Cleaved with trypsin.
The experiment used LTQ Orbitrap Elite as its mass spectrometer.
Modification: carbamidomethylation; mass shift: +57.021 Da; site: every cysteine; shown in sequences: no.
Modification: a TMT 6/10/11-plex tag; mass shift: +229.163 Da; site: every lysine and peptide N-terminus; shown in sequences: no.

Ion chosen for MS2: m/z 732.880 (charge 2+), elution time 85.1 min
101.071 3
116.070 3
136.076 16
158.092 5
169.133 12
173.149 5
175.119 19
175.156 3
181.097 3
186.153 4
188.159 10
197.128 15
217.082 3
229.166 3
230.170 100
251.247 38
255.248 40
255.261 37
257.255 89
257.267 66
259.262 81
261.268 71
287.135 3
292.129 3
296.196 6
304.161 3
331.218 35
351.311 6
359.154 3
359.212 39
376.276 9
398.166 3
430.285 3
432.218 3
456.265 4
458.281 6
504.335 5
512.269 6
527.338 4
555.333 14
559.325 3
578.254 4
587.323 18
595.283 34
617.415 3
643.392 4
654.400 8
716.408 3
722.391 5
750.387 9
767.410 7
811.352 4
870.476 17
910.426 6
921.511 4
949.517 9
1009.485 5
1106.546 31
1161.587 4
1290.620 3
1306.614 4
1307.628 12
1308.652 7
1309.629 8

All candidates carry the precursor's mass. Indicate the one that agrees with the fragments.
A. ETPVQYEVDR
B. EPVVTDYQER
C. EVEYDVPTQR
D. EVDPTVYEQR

B, i.e. EPVVTDYQER. The b and y ions that match come to 4 for A, 14 for B, 7 for C and 8 for D.

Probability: 0.99
Assigned peaks:
mz,ion
101.071,imm(Q)
136.076,imm(Y)
158.092,y1-NH3
175.119,y1
230.170,tag ion
287.135,y2-NH3
296.196,internal-PVV
304.161,y2
331.218,a1
359.212,b1
432.218,y3
456.265,b2
512.269,internal-PVVTD
527.338,a3
555.333,b3
578.254,y4-NH3
595.283,y4
654.400,b4
811.352,y6
870.476,b6
910.426,y7
1009.485,y8
1106.546,y9
1161.587,b8